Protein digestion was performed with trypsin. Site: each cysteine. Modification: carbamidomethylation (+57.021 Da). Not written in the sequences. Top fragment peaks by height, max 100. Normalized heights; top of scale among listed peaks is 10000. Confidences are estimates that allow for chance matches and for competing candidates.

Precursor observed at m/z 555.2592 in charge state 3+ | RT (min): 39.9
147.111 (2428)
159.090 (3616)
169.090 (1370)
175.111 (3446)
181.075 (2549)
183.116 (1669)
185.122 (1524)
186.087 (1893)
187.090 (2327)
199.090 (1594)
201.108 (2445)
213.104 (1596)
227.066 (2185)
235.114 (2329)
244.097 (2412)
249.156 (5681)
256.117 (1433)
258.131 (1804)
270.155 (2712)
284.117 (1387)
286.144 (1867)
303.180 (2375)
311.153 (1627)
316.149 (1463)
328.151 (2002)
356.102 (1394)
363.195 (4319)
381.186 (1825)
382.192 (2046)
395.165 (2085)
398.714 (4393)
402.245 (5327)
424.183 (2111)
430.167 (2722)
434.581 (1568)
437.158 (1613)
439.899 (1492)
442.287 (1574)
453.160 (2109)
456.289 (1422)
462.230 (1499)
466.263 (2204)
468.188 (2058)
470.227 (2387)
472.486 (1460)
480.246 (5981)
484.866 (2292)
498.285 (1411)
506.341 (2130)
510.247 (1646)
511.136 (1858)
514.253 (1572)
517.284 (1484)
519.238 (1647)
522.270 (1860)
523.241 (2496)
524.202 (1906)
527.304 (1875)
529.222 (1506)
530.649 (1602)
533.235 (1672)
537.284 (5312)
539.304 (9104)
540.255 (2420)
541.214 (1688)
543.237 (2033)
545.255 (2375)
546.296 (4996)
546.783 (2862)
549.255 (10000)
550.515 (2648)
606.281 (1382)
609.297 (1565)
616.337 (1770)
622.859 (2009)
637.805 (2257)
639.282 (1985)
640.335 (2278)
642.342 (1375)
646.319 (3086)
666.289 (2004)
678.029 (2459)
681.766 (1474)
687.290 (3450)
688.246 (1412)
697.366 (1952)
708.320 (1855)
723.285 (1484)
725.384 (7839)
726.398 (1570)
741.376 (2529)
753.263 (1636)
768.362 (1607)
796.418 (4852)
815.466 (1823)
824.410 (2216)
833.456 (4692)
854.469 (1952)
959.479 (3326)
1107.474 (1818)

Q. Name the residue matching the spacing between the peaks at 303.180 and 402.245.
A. That is a gap of 99.065, so it matches valine (V) (residue mass 99.068).

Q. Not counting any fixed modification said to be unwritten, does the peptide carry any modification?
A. No.

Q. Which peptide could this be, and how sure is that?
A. QDEGQFYAWHVQR (confidence 0.99)

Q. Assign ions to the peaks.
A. y2 at 303.180, y3 at 402.245, y4 at 539.304, y4^2+ at 270.155, y5 at 725.384, y5^2+ at 363.195, y6 at 796.418, y6^2+ at 398.714, y7 at 959.479, y7^2+ at 480.246, y10^2+ at 646.319, y12^2+ at 768.362, y9-17^2+ at 609.297, y10-17^2+ at 637.805, b2-17 at 227.066, parent-18^3+ at 549.255, imm W at 159.090

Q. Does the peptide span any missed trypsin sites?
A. No site was missed.

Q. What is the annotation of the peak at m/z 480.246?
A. m/z 480.246 is assigned as y7^2+, that is, the last 7 residues (YAWHVQR), charge 2+.

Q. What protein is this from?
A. AP2 domain transcription factor AP2X-9 (AP2X9, S8G4B4), residues 660 to 672.

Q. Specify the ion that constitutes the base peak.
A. Assignment for m/z 549.255: parent-18^3+, i.e. the whole peptide after loss of water.